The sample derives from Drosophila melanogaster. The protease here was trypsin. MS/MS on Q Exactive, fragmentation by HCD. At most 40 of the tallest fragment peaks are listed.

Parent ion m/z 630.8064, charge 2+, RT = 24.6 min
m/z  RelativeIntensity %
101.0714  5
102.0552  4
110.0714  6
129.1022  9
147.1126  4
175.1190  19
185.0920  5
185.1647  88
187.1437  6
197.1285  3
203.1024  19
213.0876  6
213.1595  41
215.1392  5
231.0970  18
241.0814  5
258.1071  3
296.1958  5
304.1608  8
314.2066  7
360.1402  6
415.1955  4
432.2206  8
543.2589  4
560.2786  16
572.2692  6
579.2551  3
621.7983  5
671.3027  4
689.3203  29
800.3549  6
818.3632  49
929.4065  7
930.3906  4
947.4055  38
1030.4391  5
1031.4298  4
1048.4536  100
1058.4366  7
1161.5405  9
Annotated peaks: 175.1190 = y1, 304.1608 = y2, 432.2206 = y3, 560.2786 = y4, 689.3203 = y5, 818.3632 = y6, 947.4055 = y7, 1048.4536 = y8, 1161.5405 = y9, 213.1595 = b2, 314.2066 = b3, 415.1955 = y3-NH3, 800.3549 = y6-H2O, 1030.4391 = y8-H2O, 1031.4298 = y8-NH3, 572.2692 = y9-H2O^2+, 296.1958 = b3-H2O, 185.1647 = a2, 621.7983 = prec-H2O^2+, 187.1437 = int LT-CO, 197.1285 = int LT-H2O, 203.1024 = int TE-CO, 213.0876 = int TE-H2O, 215.1392 = int LT, 231.0970 = int TE, 258.1071 = int EQ, 360.1402 = int TEE, 101.0714 = imm. Q, 102.0552 = imm. E
Possible sequences:
  VLTEEEQQER (99%)
Error: -0.9 ppm
Explained intensity: 90%
Backbone bonds with an ion: 9 of 9
From protein: RING-type E3 ubiquitin transferase (CYC4, Q7K231)
Neutral mass: 1259.598 Da
Order taken from the database: none